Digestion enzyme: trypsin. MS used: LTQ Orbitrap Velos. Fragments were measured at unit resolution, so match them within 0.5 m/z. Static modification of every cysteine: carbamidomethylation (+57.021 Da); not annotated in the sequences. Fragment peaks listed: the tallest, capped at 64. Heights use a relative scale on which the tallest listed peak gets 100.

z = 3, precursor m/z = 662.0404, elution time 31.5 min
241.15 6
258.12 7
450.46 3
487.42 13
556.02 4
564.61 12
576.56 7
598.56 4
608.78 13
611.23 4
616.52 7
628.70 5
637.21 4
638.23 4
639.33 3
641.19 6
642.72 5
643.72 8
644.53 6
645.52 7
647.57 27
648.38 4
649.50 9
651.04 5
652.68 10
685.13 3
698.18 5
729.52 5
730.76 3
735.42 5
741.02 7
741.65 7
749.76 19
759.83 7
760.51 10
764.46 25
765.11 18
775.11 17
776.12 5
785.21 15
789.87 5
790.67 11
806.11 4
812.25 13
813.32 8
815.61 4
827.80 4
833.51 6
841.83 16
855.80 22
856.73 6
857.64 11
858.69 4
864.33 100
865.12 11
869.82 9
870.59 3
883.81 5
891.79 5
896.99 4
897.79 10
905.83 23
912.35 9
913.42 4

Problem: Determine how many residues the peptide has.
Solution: Its length is 16 residues.

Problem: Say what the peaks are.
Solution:
487.42,y4
729.52,y6
857.64,y7
815.61,y13(2+)
864.33,y14(2+)
258.12,b2
564.61,b9(2+)
785.21,b13(2+)
841.83,b14(2+)
905.83,b15(2+)
241.15,b2-NH3
749.76,b12(2+) or y12-H2O(2+)
858.69,y7+i

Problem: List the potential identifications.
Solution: TRPLQFRVEQLEALQR (prob. 99%)

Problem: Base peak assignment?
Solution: m/z 864.33 is y14(2+): the last 14 residues (PLQFRVEQLEALQR), charge 2+.

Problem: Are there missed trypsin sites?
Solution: Yes; the enzyme missed 1, after R7.

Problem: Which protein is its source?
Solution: Aldehyde dehydrogenase, dimeric NADP-preferring (Aldh3a1, P47739), residues 20 to 35; it is shared, with other genes numbering 1.